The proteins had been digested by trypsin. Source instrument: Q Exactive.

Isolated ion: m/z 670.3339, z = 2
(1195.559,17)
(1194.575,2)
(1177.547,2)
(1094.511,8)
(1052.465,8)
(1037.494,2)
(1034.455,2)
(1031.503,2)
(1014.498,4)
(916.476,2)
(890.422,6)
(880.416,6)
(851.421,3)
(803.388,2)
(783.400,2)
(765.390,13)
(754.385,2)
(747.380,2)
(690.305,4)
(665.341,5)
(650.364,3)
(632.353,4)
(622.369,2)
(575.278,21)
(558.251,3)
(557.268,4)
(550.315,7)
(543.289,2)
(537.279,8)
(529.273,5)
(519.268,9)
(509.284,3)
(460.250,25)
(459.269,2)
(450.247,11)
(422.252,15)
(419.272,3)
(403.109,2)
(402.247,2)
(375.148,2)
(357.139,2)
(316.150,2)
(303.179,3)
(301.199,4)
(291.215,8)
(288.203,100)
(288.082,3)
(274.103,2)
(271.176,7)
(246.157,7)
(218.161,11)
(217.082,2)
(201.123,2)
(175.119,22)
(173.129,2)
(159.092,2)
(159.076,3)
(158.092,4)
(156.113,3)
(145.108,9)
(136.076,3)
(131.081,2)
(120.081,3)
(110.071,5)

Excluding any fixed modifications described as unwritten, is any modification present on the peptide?
Yes. To be listed: an iTRAQ 4-plex tag on the N-terminus and deamidation on N7.

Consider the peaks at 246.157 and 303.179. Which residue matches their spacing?
The gap amounts to 57.022; the matching residue is glycine (G) at residue mass 57.021.

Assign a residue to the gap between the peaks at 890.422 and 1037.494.
The gap is 147.072, which matches phenylalanine (F), residue mass 147.068.

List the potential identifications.
[+144.1021]-TGFSLDN[+0.9840]GDLR 0.99

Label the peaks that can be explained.
y2 at 288.203, y4 at 460.250, y1 at 175.119, y5 at 575.278, a3 at 422.252, b6 at 765.390, b3 at 450.247, a1 at 218.161, whole tag at 145.108, b4-H2O at 519.268, b9 at 1052.465, b4 at 537.279, y10 at 1094.511, y2-NH3 at 271.176, b1 at 246.157, y8 at 890.422, b7 at 880.416, y5-H2O at 557.268, y1-NH3 at 158.092, y6 at 690.305, b5-H2O at 632.353, y5-NH3 at 558.251, b5 at 650.364, a4 at 509.284, internal DN[+0.9840]G at 288.082, b2 at 303.179, imm(F) at 120.081, y7 at 803.388, y9 at 1037.494, a5 at 622.369, internal DN[+0.9840]GD at 403.109, b6-H2O at 747.380, internal SLD at 316.150, internal SL at 201.123, internal SL-CO at 173.129, b9-H2O at 1034.455

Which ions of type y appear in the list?
y1, y2, y4, y5, y6, y7, y8, y9 and y10.

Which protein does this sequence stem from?
NSFL1 cofactor p47 (Nsfl1c, Q9CZ44), residues 189 to 199.

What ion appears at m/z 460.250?
The ion y4 gives the peak at m/z 460.250; it corresponds to the last 4 residues (GDLR), charge 1+.

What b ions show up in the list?
b1, b2, b3, b4, b5, b6, b7 and b9.